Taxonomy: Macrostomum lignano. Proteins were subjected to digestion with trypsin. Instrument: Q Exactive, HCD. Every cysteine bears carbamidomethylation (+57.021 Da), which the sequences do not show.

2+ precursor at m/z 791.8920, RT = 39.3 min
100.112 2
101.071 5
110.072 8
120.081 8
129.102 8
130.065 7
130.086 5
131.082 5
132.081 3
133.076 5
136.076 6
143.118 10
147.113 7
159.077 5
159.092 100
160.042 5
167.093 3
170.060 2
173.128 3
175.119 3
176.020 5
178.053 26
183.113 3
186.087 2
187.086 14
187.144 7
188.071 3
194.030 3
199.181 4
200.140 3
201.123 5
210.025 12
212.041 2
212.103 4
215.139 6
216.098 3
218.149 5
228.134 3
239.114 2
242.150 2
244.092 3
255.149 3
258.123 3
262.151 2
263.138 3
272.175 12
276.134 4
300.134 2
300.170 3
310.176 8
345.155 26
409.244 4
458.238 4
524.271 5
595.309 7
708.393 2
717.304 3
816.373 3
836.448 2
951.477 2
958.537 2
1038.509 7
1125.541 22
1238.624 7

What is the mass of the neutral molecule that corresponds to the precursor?
The neutral mass is 1581.769 Da, from (m/z − 1.00728) × 2.

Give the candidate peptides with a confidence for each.
- SAWLSSDQLADVYK (confidence 99%)

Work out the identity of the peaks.
147.11 = y1 | 310.18 = y2 | 409.24 = y3 | 524.27 = y4 | 595.31 = y5 | 708.39 = y6 | 836.45 = y7 | 951.48 = y8 | 1038.51 = y9 | 1125.54 = y10 | 1238.62 = y11 | 159.08 = b2 | 345.16 = b3 | 458.24 = b4 | 129.10 = y1-H2O | 130.09 = y1-NH3 | 131.08 = a2 | 173.13 = int LS-CO | 183.11 = int LS-H2O | 201.12 = int LS | 216.10 = int DQ-CO | 242.15 = int QL | 244.09 = int DQ | 258.12 = int AW | 263.14 = int VY | 272.18 = int WL-CO | 300.17 = int WL | 101.07 = immonium Q | 136.08 = immonium Y | 159.09 = immonium W

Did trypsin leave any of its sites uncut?
Missed cleavages: none.